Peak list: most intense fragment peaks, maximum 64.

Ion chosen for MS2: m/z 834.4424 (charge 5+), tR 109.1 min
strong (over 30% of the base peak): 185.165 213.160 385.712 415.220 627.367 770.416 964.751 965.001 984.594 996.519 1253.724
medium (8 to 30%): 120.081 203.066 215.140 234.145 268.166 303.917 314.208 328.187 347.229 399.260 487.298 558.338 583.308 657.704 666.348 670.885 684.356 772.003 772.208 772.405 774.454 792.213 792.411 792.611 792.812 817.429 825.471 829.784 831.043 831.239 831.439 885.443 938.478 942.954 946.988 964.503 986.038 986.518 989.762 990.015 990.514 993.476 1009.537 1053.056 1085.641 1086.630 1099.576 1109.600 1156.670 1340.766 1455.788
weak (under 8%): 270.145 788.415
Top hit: VLTPTQVMNRPSSISWDGLDPGKLYTLVLTDPDAPSRK
Assignment confidence: low
Assigned peaks: 185.17 = a2, 213.16 = b2, 314.21 = b3, 385.71 = y7++, 487.30 = y4, 558.34 = y5, 657.70 = y18+++, 770.42 = y7, 831.04 = parent-NH3^5, 831.24 = parent-NH3^5 M+1, 831.44 = parent-NH3^5 M+2, 885.44 = y8, 1099.58 = y10

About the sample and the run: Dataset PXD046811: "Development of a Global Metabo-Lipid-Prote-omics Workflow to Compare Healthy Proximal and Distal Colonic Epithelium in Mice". Sample organism: Mus musculus. The sample: genotype: wild type; health: healthy. The peptides result from digestion with trypsin. The spectra come from Q Exactive HF-X, and fragmentation was by HCD.